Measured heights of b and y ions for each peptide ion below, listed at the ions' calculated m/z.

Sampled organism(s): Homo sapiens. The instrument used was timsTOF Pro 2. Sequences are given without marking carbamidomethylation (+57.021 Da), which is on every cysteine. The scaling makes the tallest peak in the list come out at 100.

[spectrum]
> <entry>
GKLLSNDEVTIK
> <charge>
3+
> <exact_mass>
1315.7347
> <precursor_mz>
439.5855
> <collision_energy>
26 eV
MZ=260.197|INT=84 y2
MZ=361.245|INT=53 y3
MZ=460.313|INT=86 y4
MZ=613.367|INT=84 b6
MZ=704.383|INT=100 y6
MZ=728.394|INT=100 b7

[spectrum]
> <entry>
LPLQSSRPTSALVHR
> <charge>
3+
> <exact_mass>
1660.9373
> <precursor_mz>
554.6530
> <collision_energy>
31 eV
MZ=312.178|INT=21 y2
MZ=324.228|INT=10 b3
MZ=411.246|INT=13 y3
MZ=524.330|INT=9 y4
MZ=534.296|INT=4 b10++
MZ=562.320|INT=44 y10++
MZ=569.814|INT=19 b11++
MZ=595.367|INT=9 y5
MZ=605.836|INT=89 y11++
MZ=669.865|INT=82 y12++
MZ=682.399|INT=25 y6
MZ=726.408|INT=100 y13++
MZ=744.420|INT=13 b14++
MZ=774.934|INT=15 y14++
MZ=783.447|INT=4 y7
MZ=880.500|INT=5 y8
MZ=1138.621|INT=5 b11

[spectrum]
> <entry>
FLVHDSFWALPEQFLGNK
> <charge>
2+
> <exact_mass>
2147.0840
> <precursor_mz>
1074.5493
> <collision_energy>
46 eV
MZ=318.177|INT=100 y3
MZ=431.261|INT=48 y4
MZ=497.287|INT=29 b4
MZ=578.330|INT=13 y5
MZ=612.314|INT=43 b5
MZ=699.346|INT=79 b6
MZ=706.388|INT=29 y6
MZ=835.431|INT=41 y7
MZ=846.414|INT=13 b7
MZ=932.484|INT=23 y8
MZ=1032.494|INT=15 b8
MZ=1045.568|INT=28 y9
MZ=1103.531|INT=29 b9
MZ=1116.605|INT=60 y10
MZ=1216.615|INT=84 b10
MZ=1302.684|INT=63 y11
MZ=1449.753|INT=31 y12
MZ=1536.785|INT=13 y13
MZ=1570.769|INT=56 b13

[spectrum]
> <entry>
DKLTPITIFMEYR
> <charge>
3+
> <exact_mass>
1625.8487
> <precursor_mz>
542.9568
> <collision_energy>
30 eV
MZ=373.171|INT=18 y5++
MZ=555.314|INT=53 b5
MZ=598.265|INT=64 y4
MZ=668.398|INT=51 b6
MZ=726.876|INT=24 b12++
MZ=745.334|INT=100 y5
MZ=769.445|INT=56 b7
MZ=858.418|INT=18 y6

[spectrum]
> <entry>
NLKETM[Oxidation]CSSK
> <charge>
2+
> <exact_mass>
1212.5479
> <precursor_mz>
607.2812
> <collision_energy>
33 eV
MZ=234.145|INT=37 y2
MZ=321.177|INT=79 y3
MZ=356.229|INT=100 b3
MZ=481.208|INT=60 y4
MZ=485.272|INT=14 b4
MZ=628.243|INT=31 y5
MZ=729.291|INT=63 y6
MZ=858.333|INT=71 y7
MZ=986.428|INT=30 y8

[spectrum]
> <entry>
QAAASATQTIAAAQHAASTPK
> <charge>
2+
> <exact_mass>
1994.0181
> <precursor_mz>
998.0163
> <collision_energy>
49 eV
MZ=244.166|INT=42 y2
MZ=271.140|INT=29 b3
MZ=342.177|INT=48 b4
MZ=345.213|INT=42 y3
MZ=429.209|INT=37 b5
MZ=432.245|INT=53 y4
MZ=500.246|INT=7 b6
MZ=503.282|INT=46 y5
MZ=574.320|INT=34 y6
MZ=601.294|INT=46 b7
MZ=711.378|INT=32 y7
MZ=729.353|INT=60 b8
MZ=830.400|INT=44 b9
MZ=839.437|INT=100 y8
MZ=910.474|INT=48 y9
MZ=943.484|INT=31 b10
MZ=981.511|INT=32 y10
MZ=1014.521|INT=15 b11
MZ=1052.548|INT=65 y11
MZ=1156.596|INT=16 b13
MZ=1165.632|INT=47 y12
MZ=1266.680|INT=27 y13
MZ=1394.739|INT=39 y14
MZ=1492.750|INT=26 b16
MZ=1495.786|INT=26 y15
MZ=1566.823|INT=24 y16
MZ=1653.855|INT=29 y17

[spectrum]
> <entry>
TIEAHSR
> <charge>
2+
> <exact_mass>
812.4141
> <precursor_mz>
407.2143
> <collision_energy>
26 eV
MZ=344.182|INT=49 b3
MZ=399.210|INT=62 y3
MZ=415.219|INT=21 b4
MZ=470.247|INT=37 y4
MZ=599.290|INT=100 y5